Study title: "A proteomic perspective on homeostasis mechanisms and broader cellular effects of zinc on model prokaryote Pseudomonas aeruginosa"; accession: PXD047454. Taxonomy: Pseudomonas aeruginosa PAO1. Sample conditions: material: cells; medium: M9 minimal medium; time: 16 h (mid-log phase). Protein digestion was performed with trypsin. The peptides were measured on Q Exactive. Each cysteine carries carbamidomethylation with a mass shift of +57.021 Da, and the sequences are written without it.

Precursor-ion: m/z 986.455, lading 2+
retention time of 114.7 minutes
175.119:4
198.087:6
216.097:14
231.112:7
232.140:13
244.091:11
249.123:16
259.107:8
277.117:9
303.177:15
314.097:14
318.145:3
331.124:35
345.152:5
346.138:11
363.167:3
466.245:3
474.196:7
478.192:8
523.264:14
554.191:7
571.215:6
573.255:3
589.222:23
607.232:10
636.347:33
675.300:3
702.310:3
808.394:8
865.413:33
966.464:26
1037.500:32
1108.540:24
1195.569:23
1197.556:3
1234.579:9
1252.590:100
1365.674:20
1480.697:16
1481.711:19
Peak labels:
- 1252.590: y14
- 331.124: internal SQD
- 865.413: y9
- 636.347: y6
- 1037.500: y11
- 966.464: y10
- 1108.540: y12
- 1195.569: y13
- 589.222: b5-H2O
- 1365.674: y15
- 1481.711: y16 iso1
- 1480.697: y16
- 249.123: a2
- 303.177: y3
- 216.097: internal SQ
- 523.264: y5
- 232.140: y2
- 244.091: internal QD
- 346.138: b3-H2O
- 607.232: b5
- 277.117: b2
- 1234.579: y14-H2O
- 259.107: b2-H2O
- 808.394: y8
- 478.192: internal FSQD
- 474.196: b4-H2O
- 198.087: internal SQ-H2O
- 175.119: y1
- 363.167: internal FSQ
- 702.310: b6-H2O
- 466.245: y4
Sequence: EFSQDIGSAATGGDLGYAGR 99%
Modifications: none
Calculated mass: 1970.8970 Da
Intensity explained: 92%
Bond coverage: 16 of 19
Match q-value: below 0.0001
Source protein: Periplasmic chaperone PpiD (ppiD, Q9I2T8)
Position in protein: 306-325
Protein's organism: Pseudomonas aeruginosa
Precursor neutral mass: 1970.895 Da
Residues the ladder does not order: E1-F2, S3-Q4, G13-D14